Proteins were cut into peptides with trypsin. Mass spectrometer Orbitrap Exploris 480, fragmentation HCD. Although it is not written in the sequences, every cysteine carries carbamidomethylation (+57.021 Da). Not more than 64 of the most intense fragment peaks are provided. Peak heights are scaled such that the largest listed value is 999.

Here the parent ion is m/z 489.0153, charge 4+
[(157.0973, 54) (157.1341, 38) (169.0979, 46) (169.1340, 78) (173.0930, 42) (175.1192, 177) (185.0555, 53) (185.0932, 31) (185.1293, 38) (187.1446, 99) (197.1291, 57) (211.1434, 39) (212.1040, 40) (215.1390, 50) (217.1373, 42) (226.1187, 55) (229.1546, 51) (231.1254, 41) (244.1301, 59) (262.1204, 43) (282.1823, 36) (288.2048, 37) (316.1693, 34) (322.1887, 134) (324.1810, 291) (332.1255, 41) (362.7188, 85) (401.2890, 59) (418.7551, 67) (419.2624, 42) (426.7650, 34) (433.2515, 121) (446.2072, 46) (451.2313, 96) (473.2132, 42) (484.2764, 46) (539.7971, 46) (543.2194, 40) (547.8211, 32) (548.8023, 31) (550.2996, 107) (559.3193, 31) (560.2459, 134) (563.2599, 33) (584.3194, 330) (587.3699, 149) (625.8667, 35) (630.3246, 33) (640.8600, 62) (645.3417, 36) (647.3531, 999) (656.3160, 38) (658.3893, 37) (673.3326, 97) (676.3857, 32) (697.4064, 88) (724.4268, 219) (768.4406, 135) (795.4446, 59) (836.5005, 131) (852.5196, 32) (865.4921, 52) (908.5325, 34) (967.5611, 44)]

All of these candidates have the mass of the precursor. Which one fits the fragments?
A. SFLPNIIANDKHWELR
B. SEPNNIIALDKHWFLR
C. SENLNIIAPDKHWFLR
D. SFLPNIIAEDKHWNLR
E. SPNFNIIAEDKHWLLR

Candidate E. For the b and y ions, the match counts are 2 for A, 2 for B, 2 for C, 2 for D and 18 for E.

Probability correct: 99%
Marked peaks:
  157.0973 a2
  175.1192 y1
  185.0932 b2
  288.2048 y2
  362.7188 y5^2+
  401.2890 y3
  426.7650 y6^2+
  446.2072 b4
  473.2132 int(PNFN)
  484.2764 y7^2+
  539.7971 y8-H2O^2+
  543.2194 b5-NH3
  548.8023 y8^2+
  560.2459 b5
  584.3194 y9^2+
  587.3699 y4
  640.8600 y10^2+
  645.3417 a6
  656.3160 b6-NH3
  673.3326 b6
  697.4064 y11^2+
  724.4268 y5
  852.5196 y6
  967.5611 y7